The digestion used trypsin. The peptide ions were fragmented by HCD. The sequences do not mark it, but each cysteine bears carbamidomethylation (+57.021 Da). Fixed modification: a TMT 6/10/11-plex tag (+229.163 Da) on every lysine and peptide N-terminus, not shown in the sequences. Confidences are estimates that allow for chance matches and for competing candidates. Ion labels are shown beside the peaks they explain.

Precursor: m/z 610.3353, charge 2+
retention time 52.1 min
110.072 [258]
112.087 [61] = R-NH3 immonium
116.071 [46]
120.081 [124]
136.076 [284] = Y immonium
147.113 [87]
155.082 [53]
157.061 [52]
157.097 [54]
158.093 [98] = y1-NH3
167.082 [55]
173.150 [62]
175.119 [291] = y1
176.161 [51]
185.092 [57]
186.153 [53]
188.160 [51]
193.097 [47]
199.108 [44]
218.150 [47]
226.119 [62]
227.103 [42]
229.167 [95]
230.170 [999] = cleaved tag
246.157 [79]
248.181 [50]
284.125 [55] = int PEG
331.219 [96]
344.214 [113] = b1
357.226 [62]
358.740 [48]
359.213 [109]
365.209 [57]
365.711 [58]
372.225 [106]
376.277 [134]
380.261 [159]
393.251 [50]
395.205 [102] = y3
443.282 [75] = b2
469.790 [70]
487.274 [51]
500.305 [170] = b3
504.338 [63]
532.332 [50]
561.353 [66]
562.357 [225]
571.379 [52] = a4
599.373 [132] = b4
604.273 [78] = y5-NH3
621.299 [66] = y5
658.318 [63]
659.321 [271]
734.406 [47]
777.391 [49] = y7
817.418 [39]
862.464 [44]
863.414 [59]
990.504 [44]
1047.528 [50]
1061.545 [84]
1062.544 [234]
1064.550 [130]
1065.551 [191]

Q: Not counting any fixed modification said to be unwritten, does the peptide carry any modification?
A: Nope.

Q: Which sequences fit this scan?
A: NVGVPEGYR, 99%

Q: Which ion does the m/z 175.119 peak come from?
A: m/z 175.119 = y1; the last residue (R), charge 1+.

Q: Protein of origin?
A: Bifunctional phosphoribosylaminoimidazole carboxylase/phosphoribosylaminoimidazole succinocarboxamide synthetase (Paics, Q9I7S8), residues 117 to 125.